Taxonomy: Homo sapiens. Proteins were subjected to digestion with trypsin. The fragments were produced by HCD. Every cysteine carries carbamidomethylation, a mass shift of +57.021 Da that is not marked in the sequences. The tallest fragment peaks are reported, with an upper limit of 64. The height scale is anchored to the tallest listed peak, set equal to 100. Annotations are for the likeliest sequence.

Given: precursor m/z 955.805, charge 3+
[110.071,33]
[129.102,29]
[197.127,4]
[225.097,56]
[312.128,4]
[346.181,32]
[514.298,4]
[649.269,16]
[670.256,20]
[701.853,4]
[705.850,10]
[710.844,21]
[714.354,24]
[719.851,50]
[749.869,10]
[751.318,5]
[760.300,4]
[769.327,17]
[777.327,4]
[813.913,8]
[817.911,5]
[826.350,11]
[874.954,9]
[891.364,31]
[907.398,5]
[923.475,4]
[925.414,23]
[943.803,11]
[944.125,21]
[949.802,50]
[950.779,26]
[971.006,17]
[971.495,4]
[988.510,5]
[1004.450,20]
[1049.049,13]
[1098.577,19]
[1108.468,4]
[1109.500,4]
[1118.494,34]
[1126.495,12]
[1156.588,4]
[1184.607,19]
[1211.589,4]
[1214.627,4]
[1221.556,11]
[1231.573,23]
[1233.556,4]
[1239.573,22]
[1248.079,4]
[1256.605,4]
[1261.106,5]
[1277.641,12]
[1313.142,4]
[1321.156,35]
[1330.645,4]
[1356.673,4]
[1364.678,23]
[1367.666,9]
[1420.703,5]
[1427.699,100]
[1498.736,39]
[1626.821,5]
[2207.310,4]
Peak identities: 1427.699 -> y13, 225.097 -> b2, 719.851 -> b15^2, 949.802 -> parent-18^3, 1498.736 -> y14, 1321.156 -> y26^2, 1118.494 -> y10, 110.071 -> H immonium, 346.181 -> y3, 891.364 -> y8, 714.354 -> y13^2, 925.414 -> b9, 1231.573 -> y11, 1364.678 -> y27^2, 1239.573 -> b13, 710.844 -> b15-18^2, 670.256 -> b6, 1004.450 -> y9, 1184.607 -> y24^2, 1098.577 -> y22^2, 971.006 -> y19^2, 769.327 -> b7, 649.269 -> y6, 1049.049 -> y21^2, 1126.495 -> b12, 1277.641 -> y25^2, 826.350 -> b8, 1221.556 -> b13-18, 705.850 -> y13-17^2, 749.869 -> y14^2, 1367.666 -> b14, 813.913 -> y15^2, 817.911 -> b17^2, 751.318 -> b7-18, 1626.821 -> y15, 907.398 -> b9-18, 1420.703 -> b15-18, 777.327 -> y7, 312.128 -> b3, 1108.468 -> b12-18, 197.127 -> internal PV, 1330.645 -> y12, 760.300 -> y7-17
Suggested sequence: HSSWGDVGVGGSLKAPVLNLNQGMDNGR
Reliability: 99%
Not ruled out: nothing close
Elemental formula: C121H193N39O40S
Calculated mass: 2864.3988 Da
Explained intensity: 84%
Cleavages seen: 20 of 27
Organism: Homo sapiens
Neutral mass: 2864.393 Da
Residues the ladder does not order: G5-D6, G10-S12, G23-D25, N26-R28